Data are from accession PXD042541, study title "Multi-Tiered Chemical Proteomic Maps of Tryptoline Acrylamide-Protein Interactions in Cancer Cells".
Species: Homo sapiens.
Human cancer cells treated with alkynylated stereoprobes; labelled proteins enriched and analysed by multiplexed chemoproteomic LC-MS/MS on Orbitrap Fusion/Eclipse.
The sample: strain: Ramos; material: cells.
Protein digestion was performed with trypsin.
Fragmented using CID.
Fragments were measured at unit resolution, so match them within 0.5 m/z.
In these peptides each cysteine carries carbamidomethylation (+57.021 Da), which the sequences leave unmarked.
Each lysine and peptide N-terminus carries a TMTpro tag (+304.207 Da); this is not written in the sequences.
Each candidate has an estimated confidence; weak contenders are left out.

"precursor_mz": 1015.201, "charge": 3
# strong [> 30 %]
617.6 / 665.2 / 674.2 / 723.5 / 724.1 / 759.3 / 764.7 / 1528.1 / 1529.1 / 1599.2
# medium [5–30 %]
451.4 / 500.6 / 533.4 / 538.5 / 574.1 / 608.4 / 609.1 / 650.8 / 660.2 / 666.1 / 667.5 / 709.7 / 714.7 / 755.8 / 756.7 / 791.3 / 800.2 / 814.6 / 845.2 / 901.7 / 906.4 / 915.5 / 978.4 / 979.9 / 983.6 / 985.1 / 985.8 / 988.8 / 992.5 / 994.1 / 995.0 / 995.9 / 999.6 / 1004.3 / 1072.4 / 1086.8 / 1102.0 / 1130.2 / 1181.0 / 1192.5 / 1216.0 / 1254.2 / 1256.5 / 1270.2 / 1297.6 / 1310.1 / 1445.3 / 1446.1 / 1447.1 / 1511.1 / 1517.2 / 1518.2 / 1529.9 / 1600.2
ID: LDLSHEFSLVAPNTEANSFESK
Assignment confidence: 0.99
Modified residues: only the fixed ones | Calculated monoisotopic mass: 3042.5795 Da | Cleavages seen: 14 of 21 | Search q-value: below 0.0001 | Neutral mass: 3042.581 Da
Peak labels:
y2	538.5
y3	667.5
y4	814.6
y5	901.7
y7	1086.8
y11	1528.1
y11^2	764.7
y12	1599.2
y12^2	800.2
y20^2	1256.5
b2	533.4
b6^2	500.6
b7^2	574.1
b8^2	617.6
b9^2	674.2
b10	1446.1
b10^2	723.5
b11	1517.2
b11^2	759.3
b14^2	915.5
b15^2	979.9
b17^2	1072.4
b21^2	1297.6
y3-NH3	650.8
y11-H2O^2	755.8
y12-H2O^2	791.3
y1 or y5^2	451.4
y14^2 or b14-H2O^2	906.4
b10 M+1	1447.1
b11 M+1	1518.2
y11 M+1	1529.1
y12 M+1	1600.2